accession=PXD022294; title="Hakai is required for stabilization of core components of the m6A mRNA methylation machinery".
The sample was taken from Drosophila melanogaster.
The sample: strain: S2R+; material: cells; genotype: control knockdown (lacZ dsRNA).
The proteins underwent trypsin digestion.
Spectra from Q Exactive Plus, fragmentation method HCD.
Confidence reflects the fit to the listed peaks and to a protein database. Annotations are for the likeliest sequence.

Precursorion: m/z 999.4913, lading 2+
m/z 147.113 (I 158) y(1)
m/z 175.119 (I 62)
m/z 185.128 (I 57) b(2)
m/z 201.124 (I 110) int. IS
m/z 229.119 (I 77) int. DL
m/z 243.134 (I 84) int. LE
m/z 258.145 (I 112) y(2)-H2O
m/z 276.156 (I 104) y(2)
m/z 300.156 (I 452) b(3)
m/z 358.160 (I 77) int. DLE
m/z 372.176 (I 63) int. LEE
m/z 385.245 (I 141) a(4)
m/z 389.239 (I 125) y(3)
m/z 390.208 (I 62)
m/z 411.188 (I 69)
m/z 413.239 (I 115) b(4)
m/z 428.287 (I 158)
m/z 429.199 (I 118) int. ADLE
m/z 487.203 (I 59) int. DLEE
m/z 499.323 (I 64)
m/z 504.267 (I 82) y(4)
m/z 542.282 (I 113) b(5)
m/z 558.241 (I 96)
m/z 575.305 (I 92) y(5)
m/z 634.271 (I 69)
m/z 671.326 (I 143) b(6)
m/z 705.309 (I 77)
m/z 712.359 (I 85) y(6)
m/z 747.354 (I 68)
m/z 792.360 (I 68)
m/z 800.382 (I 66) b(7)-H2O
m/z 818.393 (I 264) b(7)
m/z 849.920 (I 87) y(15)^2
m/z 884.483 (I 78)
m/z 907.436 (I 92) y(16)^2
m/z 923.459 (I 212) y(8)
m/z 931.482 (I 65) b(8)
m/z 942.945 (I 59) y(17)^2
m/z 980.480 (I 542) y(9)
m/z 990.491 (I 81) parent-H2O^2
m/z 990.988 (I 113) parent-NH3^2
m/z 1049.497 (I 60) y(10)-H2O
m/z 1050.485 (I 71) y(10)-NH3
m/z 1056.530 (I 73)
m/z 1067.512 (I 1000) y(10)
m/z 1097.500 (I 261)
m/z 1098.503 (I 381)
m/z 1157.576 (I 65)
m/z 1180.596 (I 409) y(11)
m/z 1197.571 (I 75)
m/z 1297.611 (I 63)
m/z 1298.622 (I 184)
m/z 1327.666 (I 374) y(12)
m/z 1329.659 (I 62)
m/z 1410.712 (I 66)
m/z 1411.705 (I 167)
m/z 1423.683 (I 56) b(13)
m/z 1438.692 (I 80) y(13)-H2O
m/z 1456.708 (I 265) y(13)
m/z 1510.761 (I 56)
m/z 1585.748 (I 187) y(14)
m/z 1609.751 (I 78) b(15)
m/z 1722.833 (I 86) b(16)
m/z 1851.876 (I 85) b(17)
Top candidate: LADLEEFISGPNHADIQ(deam)K
Confidence: 0.99
Competing matches: none close
Chemical formula: C88H136N22O31
Theoretical neutral mass: 1996.9742 Da
Mass error: -3.1 ppm
Matched intensity: 74%
Bonds covered: 16 of 17
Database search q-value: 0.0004
Protein match: Clathrin heavy chain (Chc, P29742)
Protein's organism: Drosophila melanogaster
Precursor neutral mass: 1996.968 Da